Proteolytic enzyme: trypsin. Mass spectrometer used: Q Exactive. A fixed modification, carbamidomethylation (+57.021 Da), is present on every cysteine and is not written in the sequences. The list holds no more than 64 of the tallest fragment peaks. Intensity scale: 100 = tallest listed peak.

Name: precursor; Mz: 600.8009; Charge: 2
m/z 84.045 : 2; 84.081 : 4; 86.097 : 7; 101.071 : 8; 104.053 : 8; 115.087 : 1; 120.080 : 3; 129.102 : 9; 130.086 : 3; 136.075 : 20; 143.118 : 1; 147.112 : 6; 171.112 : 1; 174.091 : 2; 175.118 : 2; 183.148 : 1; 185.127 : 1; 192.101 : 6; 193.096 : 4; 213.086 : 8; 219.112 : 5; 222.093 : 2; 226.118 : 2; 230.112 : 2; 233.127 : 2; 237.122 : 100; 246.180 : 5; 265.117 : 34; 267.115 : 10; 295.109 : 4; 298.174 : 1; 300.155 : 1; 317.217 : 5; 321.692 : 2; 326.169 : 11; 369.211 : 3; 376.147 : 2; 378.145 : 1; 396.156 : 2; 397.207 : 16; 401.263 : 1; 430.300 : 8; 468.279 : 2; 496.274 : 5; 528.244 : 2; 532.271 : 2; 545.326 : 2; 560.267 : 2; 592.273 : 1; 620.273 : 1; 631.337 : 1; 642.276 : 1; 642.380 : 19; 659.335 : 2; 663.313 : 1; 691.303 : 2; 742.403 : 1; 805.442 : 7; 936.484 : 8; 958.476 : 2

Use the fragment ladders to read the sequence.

Precursor at m/z 600.8009 and 2+, hence neutral mass 1199.587 Da.

Starting from water plus a proton (19.018), the y series reads from the C-terminus:
y1 147.112: +128.094 = K
y2 246.180: +99.068 = V
y3 317.217: +71.037 = A
y4 430.300: +113.083 = L/I
y5 545.326: +115.026 = D
y6 642.380: +97.054 = P
y7 805.442: +163.062 = Y
y8 936.484: +131.042 = M
Intact peptide (MH+) less the final y ion: 264.11 = a mass that would fit T + Y

b ladder (N-terminus first), start = proton (1.007):
b2 265.117: +264.110 = a mass that would fit T + Y
b3 396.156: +131.039 = M

Reading, N- to C-terminus: [264.110 Da]MYPDLAVK (unresolved stretches are given as masses). Each L may be isoleucine.

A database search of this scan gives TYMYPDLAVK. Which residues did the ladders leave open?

264.110: TY, 264.111 by calculation
The whole peptide comes to 1199.590 Da, against 1199.587 measured.

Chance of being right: 99%
Peak labels: 84.08 K-NH3 immonium, 86.10 L/I immonium, 104.05 M immonium, 129.10 y1-H2O, 130.09 y1-NH3, 136.08 Y immonium, 143.12 int(AV-CO), 147.11 y1, 171.11 int(AV), 185.13 int(LA), 213.09 int(PD), 237.12 a2, 246.18 y2, 265.12 b2, 267.12 int(YM-CO), 295.11 int(YM), 300.16 int(DLA), 317.22 y3, 321.69 y6(2+), 326.17 int(PDL), 376.15 int(YPD), 378.15 b3-H2O, 396.16 b3, 397.21 int(PDLA), 430.30 y4, 496.27 int(PDLAV), 545.33 y5, 642.38 y6, 805.44 y7, 936.48 y8